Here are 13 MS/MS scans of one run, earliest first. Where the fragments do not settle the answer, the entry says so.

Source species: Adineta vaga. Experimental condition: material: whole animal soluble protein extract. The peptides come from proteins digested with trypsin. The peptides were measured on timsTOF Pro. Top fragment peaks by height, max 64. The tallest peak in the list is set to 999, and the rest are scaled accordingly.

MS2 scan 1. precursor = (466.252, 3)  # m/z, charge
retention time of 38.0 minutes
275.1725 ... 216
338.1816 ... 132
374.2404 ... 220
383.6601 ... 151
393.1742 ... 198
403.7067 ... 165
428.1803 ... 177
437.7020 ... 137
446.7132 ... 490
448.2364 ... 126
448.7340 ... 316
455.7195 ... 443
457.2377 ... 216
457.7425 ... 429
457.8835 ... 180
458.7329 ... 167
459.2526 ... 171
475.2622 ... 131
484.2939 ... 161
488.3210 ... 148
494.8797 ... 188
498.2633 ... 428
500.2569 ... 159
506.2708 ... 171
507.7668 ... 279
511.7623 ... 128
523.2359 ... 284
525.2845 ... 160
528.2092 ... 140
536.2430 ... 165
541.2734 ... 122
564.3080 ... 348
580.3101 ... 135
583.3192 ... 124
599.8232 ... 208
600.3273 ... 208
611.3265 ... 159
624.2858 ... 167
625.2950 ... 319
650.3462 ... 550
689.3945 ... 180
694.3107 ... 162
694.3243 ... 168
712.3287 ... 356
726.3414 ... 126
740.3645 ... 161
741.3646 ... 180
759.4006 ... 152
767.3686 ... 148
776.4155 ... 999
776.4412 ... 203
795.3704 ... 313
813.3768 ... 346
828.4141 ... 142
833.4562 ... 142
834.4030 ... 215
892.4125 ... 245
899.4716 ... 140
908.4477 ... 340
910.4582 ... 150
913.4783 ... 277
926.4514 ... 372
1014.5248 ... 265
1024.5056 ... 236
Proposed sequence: PTAITHSDSLVQK (secure)
PTMs: none; Monoisotopic mass: 1395.7358 Da; Share of listed intensity explained: 39%; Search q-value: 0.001
Annotation: 275.1725 -> y2, 374.2404 -> y3, 689.3945 -> y6, 776.4155 -> y7, 913.4783 -> y8, 457.2377 -> y8^2, 1014.5248 -> y9, 507.7668 -> y9^2, 564.3080 -> y10^2, 599.8232 -> y11^2, 650.3462 -> y12^2, 455.7195 -> b9^2, 759.4006 -> y7-17, 448.2364 -> y8-18^2, 448.7340 -> y8-17^2, 892.4125 -> b9-18, 446.7132 -> b9-18^2, 600.3273 -> y11^2+i

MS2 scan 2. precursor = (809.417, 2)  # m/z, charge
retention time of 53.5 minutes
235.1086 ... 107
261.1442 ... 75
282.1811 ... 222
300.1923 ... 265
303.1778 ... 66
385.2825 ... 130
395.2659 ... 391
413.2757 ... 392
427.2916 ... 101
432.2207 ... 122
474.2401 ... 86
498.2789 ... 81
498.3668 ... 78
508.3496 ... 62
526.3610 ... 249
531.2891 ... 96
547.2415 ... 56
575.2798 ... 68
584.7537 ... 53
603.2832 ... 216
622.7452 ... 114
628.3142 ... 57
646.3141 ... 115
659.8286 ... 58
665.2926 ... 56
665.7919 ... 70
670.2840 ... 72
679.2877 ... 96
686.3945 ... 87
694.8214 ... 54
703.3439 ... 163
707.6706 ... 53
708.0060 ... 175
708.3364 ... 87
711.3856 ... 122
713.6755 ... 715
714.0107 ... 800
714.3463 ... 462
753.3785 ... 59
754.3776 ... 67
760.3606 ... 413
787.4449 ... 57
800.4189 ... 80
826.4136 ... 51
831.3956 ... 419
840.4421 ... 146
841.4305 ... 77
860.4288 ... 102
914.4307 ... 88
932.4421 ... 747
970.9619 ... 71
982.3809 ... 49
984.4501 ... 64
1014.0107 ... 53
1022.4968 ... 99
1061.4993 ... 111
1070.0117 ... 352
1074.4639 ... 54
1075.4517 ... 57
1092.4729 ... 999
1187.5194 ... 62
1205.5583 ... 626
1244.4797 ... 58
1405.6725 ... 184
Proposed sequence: IVSIIC(cam)TANDVEAGR (secure)
PTMs: carbamidomethylation on C6; Monoisotopic mass: 1616.8192 Da; Share of listed intensity explained: 58%; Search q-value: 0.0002
Annotation: 303.1778 -> y3, 432.2207 -> y4, 531.2891 -> y5, 646.3141 -> y6, 760.3606 -> y7, 831.3956 -> y8, 932.4421 -> y9, 1092.4729 -> y10, 1205.5583 -> y11, 603.2832 -> y11^2, 659.8286 -> y12^2, 1405.6725 -> y13, 703.3439 -> y13^2, 300.1923 -> b3, 413.2757 -> b4, 526.3610 -> b5, 686.3945 -> b6, 787.4449 -> b7, 914.4307 -> y9-18, 1074.4639 -> y10-18, 1075.4517 -> y10-17, 694.8214 -> y13-17^2, 282.1811 -> b3-18, 395.2659 -> b4-18, 508.3496 -> b5-18, 385.2825 -> a4, 498.3668 -> a5, 800.4189 -> precursor-18^2, 474.2401 -> int SIIC(cam)

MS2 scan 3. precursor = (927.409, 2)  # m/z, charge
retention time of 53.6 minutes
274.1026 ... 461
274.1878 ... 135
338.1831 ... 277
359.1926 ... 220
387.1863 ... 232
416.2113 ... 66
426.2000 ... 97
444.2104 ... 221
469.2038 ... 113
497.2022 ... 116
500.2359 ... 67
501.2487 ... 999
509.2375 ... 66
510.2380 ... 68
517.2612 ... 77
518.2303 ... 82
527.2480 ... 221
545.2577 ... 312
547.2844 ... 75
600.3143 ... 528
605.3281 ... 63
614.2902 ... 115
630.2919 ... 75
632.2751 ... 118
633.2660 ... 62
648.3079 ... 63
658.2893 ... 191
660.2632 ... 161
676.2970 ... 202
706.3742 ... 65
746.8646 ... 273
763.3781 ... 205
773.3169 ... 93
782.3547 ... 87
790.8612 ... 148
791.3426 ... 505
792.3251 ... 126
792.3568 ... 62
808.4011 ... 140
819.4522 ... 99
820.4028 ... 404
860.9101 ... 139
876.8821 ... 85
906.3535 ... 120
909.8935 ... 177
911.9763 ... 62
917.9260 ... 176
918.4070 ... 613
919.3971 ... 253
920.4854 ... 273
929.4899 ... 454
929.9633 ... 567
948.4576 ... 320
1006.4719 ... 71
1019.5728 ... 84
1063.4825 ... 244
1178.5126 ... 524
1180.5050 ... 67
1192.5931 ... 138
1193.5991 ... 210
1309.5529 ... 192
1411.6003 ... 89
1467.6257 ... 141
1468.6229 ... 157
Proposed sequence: TGDLGVMDDQGYVYYR selected as M+2 (probable)
PTMs: none; Monoisotopic mass: 1850.8145 Da; Share of listed intensity explained: 39%; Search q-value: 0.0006
Annotation: 338.1831 -> y2, 501.2487 -> y3, 600.3143 -> y4, 763.3781 -> y5, 820.4028 -> y6, 948.4576 -> y7, 1063.4825 -> y8, 1178.5126 -> y9, 1309.5529 -> y10, 274.1026 -> b3, 387.1863 -> b4, 444.2104 -> b5, 426.2000 -> b5-18, 359.1926 -> a4, 416.2113 -> a5

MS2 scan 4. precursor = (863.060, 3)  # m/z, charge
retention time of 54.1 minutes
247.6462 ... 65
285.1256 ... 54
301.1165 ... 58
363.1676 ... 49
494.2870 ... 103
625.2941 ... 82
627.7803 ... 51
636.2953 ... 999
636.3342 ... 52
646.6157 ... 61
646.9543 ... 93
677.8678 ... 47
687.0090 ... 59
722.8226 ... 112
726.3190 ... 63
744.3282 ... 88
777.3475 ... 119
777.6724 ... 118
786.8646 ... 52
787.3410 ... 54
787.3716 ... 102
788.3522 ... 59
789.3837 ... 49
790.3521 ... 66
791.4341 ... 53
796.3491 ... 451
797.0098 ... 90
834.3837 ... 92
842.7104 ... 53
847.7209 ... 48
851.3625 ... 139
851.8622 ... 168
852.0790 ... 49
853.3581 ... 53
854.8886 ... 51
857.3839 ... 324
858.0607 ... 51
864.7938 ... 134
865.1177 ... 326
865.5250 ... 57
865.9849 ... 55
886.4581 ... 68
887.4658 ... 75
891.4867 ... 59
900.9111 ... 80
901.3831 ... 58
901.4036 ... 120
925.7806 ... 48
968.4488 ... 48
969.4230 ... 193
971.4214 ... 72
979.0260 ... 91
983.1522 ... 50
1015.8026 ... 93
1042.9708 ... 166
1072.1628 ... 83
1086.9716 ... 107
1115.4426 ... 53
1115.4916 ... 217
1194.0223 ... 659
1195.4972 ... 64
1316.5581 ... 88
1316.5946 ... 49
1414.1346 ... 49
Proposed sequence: SIGTGSFHVED(me)GDPYC(cam)LEDYRR (outside chance) / SIGTGSFHVEDGD(me)PYC(cam)LEDYRR (outside chance) / SIGTGSFHVE(me)DGDPYC(cam)LEDYRR (outside chance)
Annotation for the first candidate: 494.2870 -> y3, 247.6462 -> y3^2, 636.2953 -> y9^2, 851.3625 -> y13^2, 900.9111 -> y14^2, 969.4230 -> y15^2, 1042.9708 -> y16^2, 777.3475 -> y19^3, 1194.0223 -> y20^2, 796.3491 -> y20^3, 787.3716 -> b8, 886.4581 -> b9, 1316.5581 -> b13, 627.7803 -> y9-17^2, 857.3839 -> precursor-17^3, 851.8622 -> y13^2+i, 887.4658 -> b9+i

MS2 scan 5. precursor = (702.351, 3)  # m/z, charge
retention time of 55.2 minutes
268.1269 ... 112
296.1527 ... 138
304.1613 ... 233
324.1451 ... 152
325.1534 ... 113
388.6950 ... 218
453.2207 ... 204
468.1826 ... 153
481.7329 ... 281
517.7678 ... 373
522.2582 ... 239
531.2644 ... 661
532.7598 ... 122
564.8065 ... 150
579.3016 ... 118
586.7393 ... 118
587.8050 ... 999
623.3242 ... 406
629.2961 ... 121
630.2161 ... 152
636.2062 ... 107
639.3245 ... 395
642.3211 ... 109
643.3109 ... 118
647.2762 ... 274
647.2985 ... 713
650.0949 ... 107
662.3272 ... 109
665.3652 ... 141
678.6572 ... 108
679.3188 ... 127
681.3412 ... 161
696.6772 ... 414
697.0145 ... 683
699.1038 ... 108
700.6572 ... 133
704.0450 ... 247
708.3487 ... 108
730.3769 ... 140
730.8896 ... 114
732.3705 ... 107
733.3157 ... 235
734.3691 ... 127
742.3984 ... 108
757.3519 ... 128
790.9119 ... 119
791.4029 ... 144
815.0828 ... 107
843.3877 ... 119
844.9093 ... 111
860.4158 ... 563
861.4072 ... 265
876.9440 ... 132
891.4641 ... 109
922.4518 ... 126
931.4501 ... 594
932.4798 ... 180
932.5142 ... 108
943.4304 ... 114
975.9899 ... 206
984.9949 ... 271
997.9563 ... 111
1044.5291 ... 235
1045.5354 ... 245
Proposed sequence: no peptide assigned

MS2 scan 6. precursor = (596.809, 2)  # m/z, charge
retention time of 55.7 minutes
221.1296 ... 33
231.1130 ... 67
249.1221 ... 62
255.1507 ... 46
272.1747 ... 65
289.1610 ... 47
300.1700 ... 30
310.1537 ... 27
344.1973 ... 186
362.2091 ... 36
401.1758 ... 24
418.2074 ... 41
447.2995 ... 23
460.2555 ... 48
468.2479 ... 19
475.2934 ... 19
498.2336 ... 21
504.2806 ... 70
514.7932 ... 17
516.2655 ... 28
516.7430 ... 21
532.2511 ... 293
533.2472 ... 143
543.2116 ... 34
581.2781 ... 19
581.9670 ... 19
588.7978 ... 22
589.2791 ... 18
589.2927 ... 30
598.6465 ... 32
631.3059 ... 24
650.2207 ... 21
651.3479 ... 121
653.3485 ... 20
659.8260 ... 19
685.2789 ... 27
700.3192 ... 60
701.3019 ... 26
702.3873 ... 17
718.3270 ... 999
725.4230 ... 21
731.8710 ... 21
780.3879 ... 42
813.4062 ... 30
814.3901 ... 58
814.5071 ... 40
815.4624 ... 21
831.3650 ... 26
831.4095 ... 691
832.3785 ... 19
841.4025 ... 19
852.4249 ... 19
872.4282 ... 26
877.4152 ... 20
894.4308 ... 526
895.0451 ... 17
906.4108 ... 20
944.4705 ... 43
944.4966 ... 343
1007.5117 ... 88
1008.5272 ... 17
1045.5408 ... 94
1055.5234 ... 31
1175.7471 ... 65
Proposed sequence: no peptide assigned

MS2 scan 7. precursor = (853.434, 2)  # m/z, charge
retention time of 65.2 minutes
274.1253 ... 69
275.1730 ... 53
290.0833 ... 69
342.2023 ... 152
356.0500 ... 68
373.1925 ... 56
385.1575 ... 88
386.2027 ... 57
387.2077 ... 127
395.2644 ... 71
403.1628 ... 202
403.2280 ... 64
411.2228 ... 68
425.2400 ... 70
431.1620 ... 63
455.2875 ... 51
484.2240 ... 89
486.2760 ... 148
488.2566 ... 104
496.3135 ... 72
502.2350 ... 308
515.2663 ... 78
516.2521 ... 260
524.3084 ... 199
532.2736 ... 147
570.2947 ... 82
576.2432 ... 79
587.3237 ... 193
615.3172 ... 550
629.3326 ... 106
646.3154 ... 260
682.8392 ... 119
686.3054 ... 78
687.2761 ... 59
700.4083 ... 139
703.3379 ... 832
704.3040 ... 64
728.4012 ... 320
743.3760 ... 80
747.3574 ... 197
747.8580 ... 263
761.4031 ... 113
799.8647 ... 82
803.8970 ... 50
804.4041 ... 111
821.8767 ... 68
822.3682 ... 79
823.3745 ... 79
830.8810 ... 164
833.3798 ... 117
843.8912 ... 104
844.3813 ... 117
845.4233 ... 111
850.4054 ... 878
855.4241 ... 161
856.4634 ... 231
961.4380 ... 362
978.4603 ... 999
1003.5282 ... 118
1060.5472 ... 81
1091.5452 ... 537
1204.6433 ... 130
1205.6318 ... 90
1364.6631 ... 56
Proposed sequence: VLEC(pam)LVQFGNEQQK (probable)
PTMs: propionamide on C4; Monoisotopic mass: 1704.8505 Da; Share of listed intensity explained: 57%; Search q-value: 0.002
Annotation: 275.1730 -> y2, 403.2280 -> y3, 532.2736 -> y4, 646.3154 -> y5, 703.3379 -> y6, 850.4054 -> y7, 978.4603 -> y8, 1364.6631 -> y11, 682.8392 -> y11^2, 747.3574 -> y12^2, 803.8970 -> y13^2, 342.2023 -> b3, 516.2521 -> b4, 629.3326 -> b5, 728.4012 -> b6, 856.4634 -> b7, 1003.5282 -> b8, 1060.5472 -> b9, 386.2027 -> y3-17, 686.3054 -> y6-17, 833.3798 -> y7-17, 961.4380 -> y8-17, 488.2566 -> a4, 700.4083 -> a6, 387.2077 -> int C(pam)LV, 515.2663 -> int C(pam)LVQ, 747.8580 -> y12^2+i

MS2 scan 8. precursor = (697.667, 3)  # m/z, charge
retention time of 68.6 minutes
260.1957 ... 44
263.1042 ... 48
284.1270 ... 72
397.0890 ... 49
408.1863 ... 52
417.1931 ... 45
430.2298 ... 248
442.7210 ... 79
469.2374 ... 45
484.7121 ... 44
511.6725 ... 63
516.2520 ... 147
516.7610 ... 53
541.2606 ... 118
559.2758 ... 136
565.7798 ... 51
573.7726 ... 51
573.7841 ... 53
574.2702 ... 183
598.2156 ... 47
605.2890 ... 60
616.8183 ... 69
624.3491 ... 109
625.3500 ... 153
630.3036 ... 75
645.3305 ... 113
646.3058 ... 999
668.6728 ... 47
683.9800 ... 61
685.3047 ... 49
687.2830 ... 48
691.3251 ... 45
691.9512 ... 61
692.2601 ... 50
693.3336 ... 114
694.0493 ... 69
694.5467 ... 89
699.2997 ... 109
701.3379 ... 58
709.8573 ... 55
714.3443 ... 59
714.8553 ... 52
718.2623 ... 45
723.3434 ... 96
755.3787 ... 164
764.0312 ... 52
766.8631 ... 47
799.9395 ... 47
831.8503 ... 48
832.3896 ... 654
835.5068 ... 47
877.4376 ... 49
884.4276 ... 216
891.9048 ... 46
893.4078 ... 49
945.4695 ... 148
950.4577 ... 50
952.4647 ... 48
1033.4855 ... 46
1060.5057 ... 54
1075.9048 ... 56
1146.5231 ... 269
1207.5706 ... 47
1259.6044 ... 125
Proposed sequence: RPIQEMEFDLWSEPDAK (secure)
PTMs: none; Monoisotopic mass: 2089.9779 Da; Share of listed intensity explained: 61%; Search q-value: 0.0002
Annotation: 430.2298 -> y4, 559.2758 -> y5, 646.3058 -> y6, 832.3896 -> y7, 945.4695 -> y8, 1060.5057 -> y9, 1207.5706 -> y10, 624.3491 -> b5, 755.3787 -> b6, 884.4276 -> b7, 442.7210 -> b7^2, 516.2520 -> b8^2, 1146.5231 -> b9, 573.7726 -> b9^2, 1259.6044 -> b10, 630.3036 -> b10^2, 723.3434 -> b11^2, 766.8631 -> b12^2, 541.2606 -> y5-18, 408.1863 -> y7-17^2, 714.3443 -> b11-18^2, 263.1042 -> int FD, 284.1270 -> int PDA

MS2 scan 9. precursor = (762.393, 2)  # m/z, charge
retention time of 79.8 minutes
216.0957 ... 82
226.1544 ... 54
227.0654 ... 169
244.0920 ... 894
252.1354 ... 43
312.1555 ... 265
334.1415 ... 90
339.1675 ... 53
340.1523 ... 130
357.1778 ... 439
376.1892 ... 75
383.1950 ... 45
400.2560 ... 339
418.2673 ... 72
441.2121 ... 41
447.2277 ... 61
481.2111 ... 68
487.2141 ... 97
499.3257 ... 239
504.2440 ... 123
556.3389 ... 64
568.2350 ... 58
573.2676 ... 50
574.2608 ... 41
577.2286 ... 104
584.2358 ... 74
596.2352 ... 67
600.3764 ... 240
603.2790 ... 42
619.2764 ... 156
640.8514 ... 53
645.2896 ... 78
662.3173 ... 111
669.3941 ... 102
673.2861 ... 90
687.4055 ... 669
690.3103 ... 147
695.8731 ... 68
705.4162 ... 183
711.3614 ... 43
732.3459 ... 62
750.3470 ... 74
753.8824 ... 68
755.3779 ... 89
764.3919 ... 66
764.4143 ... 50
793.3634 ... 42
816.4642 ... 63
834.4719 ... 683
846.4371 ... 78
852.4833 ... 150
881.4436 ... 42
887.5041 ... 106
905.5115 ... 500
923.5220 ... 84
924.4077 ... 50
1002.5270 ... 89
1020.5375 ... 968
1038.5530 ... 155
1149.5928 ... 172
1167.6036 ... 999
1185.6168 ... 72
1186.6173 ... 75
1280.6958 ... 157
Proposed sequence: DQIFDAFSTVGT(-h2o)IK (favoured) / DQIFDAFST(-h2o)VGTIK (outside chance)
Annotation for the first candidate: 400.2560 -> y4, 499.3257 -> y5, 600.3764 -> y6, 687.4055 -> y7, 834.4719 -> y8, 905.5115 -> y9, 1020.5375 -> y10, 1167.6036 -> y11, 1280.6958 -> y12, 640.8514 -> y12^2, 244.0920 -> b2, 357.1778 -> b3, 504.2440 -> b4, 619.2764 -> b5, 690.3103 -> b6, 924.4077 -> b8, 669.3941 -> y7-18, 816.4642 -> y8-18, 887.5041 -> y9-18, 1002.5270 -> y10-18, 1149.5928 -> y11-18, 695.8731 -> y13-18^2, 227.0654 -> b2-17, 339.1675 -> b3-18, 340.1523 -> b3-17, 487.2141 -> b4-17, 673.2861 -> b6-17, 216.0957 -> a2, 662.3173 -> a6, 753.8824 -> precursor-17^2, 334.1415 -> int FDA, 376.1892 -> int IFD, 447.2277 -> int IFDA, 481.2111 -> int FDAF

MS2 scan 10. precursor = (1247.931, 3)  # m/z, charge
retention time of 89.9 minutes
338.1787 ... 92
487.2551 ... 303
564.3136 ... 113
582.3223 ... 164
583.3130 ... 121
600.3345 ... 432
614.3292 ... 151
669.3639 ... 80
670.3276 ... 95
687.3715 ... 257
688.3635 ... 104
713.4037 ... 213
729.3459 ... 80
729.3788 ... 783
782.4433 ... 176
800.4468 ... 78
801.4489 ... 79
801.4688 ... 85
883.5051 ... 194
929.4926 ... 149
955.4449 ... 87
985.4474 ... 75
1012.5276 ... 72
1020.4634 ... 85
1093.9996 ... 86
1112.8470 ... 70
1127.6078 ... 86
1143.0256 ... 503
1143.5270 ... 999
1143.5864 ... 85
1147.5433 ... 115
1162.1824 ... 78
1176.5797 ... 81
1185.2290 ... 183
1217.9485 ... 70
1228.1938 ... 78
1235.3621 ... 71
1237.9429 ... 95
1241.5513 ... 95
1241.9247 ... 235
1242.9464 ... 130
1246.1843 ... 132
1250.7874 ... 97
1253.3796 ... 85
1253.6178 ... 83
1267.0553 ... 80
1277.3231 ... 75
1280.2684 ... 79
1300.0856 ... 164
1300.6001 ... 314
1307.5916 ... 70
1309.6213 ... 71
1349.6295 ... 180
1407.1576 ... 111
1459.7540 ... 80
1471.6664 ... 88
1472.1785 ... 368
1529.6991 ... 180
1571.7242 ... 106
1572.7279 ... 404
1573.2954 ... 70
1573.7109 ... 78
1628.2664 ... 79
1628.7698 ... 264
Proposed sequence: not identified

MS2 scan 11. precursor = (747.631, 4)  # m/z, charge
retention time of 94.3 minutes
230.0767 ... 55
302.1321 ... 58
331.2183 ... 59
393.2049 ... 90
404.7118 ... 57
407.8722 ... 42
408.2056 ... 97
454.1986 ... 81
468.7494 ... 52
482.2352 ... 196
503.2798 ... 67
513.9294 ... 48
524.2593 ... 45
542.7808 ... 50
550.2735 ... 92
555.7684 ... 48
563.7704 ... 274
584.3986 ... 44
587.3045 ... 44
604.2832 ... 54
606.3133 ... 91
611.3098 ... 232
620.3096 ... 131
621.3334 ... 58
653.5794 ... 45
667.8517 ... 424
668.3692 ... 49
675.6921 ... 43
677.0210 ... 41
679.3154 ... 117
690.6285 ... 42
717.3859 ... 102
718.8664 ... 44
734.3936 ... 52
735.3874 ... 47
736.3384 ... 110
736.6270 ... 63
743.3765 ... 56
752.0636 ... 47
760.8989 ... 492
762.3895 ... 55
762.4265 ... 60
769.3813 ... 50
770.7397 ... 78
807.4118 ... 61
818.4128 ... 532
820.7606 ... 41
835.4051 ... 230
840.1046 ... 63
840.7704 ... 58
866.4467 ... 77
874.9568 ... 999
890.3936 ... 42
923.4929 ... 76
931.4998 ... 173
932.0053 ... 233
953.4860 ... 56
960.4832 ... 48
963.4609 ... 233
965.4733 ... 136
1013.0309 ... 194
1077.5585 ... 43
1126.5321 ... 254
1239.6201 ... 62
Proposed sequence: N(deam)NIQHAGVQYILDSVIHALDQNPDRR (favoured) / NN(deam)IQHAGVQYILDSVIHALDQNPDRR (outside chance)
Annotation for the first candidate: 331.2183 -> y2, 393.2049 -> y6^2, 542.7808 -> y9^2, 611.3098 -> y10^2, 407.8722 -> y10^3, 667.8517 -> y11^2, 717.3859 -> y12^2, 760.8989 -> y13^2, 818.4128 -> y14^2, 874.9568 -> y15^2, 931.4998 -> y16^2, 621.3334 -> y16^3, 1013.0309 -> y17^2, 675.6921 -> y17^3, 230.0767 -> b2, 679.3154 -> b6, 736.3384 -> b7, 835.4051 -> b8, 963.4609 -> b9, 482.2352 -> b9^2, 1126.5321 -> b10, 563.7704 -> b10^2, 1239.6201 -> b11, 620.3096 -> b11^2, 866.4467 -> y15-17^2, 454.1986 -> b4-17, 769.3813 -> b14-17^2, 807.4118 -> a8, 743.3765 -> precursor-17^4, 932.0053 -> y16^2+i

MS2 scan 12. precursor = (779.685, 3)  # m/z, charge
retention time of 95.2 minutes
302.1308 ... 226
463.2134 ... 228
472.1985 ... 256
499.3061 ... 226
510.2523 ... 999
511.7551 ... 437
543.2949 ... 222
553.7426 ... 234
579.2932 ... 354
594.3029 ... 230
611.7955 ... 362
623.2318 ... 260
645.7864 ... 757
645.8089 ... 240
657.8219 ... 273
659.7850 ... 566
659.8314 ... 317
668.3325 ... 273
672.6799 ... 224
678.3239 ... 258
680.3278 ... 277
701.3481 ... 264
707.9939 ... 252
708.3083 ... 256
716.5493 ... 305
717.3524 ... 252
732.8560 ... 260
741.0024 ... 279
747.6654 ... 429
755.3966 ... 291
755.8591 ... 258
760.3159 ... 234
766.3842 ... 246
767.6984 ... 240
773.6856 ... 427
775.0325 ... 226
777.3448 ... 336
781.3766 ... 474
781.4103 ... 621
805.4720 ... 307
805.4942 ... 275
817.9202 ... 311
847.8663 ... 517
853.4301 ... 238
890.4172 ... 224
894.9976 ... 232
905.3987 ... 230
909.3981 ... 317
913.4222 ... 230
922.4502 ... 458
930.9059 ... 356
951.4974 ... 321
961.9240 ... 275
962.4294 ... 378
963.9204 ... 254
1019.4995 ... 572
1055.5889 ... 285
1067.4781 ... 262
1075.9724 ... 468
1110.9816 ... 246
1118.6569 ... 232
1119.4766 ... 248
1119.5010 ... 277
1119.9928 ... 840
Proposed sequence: VSDLDLIETYMPPFETC(cam)IR, carrying a calcium ion in place of two protons (+37.947 Da) at an undetermined site (uncertain)
Annotation: 678.3239 -> y5, 922.4502 -> y7, 1019.4995 -> y8, 510.2523 -> y8^2, 847.8663 -> y13^2, 961.9240 -> y15^2, 1075.9724 -> y17^2, 1119.5010 -> y18^2, 302.1308 -> b3, 1067.4781 -> y17-17^2, 1110.9816 -> y18-17^2, 905.3987 -> b8-18, 773.6856 -> precursor-18^3, 962.4294 -> y15^2+i

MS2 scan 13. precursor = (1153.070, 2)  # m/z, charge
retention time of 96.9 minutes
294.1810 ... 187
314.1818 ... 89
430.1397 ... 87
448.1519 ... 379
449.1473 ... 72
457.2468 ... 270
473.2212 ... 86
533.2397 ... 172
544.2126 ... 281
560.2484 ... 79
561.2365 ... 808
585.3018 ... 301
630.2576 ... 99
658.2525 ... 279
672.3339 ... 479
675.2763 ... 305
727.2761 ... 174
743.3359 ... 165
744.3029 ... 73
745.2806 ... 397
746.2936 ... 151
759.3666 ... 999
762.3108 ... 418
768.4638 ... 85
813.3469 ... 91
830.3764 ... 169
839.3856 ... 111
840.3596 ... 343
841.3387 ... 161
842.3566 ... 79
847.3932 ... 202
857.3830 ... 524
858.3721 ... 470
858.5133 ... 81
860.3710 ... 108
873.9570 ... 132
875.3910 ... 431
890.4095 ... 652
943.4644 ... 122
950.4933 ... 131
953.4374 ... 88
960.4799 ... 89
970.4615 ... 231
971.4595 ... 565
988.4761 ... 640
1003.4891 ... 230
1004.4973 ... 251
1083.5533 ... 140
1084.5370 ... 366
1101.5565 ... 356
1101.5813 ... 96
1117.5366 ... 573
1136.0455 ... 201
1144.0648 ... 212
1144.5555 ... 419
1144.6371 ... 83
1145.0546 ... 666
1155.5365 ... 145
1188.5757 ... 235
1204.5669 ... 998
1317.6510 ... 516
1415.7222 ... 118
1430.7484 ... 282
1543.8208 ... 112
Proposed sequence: DSMNLNSLVLNNIMASQYFK selected as M+3 (probable) / DSMNLNSLVLN(deam)NIMASQYFK selected as M+2 (outside chance)
PTMs: none; Monoisotopic mass: 2301.1133 Da; Share of listed intensity explained: 41%; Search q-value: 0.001
Annotation for the first candidate: 294.1810 -> y2, 457.2468 -> y3, 585.3018 -> y4, 672.3339 -> y5, 1101.5565 -> y9, 448.1519 -> b4, 561.2365 -> b5, 675.2763 -> b6, 762.3108 -> b7, 875.3910 -> b8, 970.4615 -> y8-17, 430.1397 -> b4-18, 544.2126 -> b5-17, 658.2525 -> b6-17, 744.3029 -> b7-18, 745.2806 -> b7-17, 857.3830 -> b8-18, 858.3721 -> b8-17, 533.2397 -> a5, 847.3932 -> a8, 473.2212 -> int MNLN, 971.4595 -> y8-17+i